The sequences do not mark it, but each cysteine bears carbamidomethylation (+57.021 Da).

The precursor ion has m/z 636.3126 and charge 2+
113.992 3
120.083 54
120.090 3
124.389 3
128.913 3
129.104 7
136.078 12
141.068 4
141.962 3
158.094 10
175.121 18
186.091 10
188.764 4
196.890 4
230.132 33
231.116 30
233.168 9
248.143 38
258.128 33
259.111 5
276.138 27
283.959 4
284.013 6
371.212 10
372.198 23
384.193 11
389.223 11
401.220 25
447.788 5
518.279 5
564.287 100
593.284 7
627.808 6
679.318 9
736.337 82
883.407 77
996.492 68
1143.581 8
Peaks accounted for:
564.287	y4+
736.337	y6+
883.407	y7+
996.492	y8+
120.083	imm(F)
248.143	a2+
258.128	b2-H2O+
276.138	b2+
401.220	y3+
372.198	b3-NH3+
175.121	y1+
136.078	imm(Y)
384.193	y3-NH3+
389.223	b3+
158.094	y1-NH3+
371.212	b3-H2O+
679.318	y5+
627.808	prec-NH3++
259.111	b2-NH3+
518.279	b4-H2O+
Proposed sequence: QFLFGDYPER
Match probability: 99%
Formula: C60H82N14O17
Calculated mass: 1270.5982 Da
Precursor error: +9.8 ppm
Protein: Ras-like protein family member 10A (RASL10A, Q92737)
Protein's organism: Homo sapiens
Stretches of unproven order: Q1-F2, P8-E9

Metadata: The biological source of the sample is Homo sapiens. Proteins were digested with trypsin. The experiment used HCD for fragmentation.